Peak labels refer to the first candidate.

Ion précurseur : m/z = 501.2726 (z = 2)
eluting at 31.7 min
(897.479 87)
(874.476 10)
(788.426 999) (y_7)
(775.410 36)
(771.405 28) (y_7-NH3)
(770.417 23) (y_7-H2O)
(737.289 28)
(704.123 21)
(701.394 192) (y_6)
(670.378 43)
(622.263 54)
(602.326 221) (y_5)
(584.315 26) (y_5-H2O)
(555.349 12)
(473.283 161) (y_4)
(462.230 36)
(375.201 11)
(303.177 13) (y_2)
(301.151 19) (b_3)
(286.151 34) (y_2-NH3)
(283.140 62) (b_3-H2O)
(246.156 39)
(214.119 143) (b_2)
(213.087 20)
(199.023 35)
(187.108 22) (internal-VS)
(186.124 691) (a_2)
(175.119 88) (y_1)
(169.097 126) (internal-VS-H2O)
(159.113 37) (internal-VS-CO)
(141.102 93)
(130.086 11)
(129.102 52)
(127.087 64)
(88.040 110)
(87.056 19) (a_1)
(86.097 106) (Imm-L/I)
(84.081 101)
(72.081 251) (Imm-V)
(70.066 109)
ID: NVSVEGLQR
Match probability: 0.99
Mods: none
Mass error: +0.5 ppm
Share of listed intensity explained: 77%
Bonds covered: 6 of 8
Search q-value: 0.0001
Stretches of unproven order: N1-V2, G6-L7
Likely co-fragmented peptide: KALELDPDC(+57.02)SEAR, charge 3, m/z 501.91; its peaks: 246.156: y_2, 375.201: y_3, 462.230: y_4, 555.349: b_5, 622.263: y_5, 670.378: b_6, 737.289: y_6

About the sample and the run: Organism of origin: Schistosoma mansoni. Sample conditions: material: esophageal fragment; time: adult, 45 days after mouse infection. Protease: trypsin.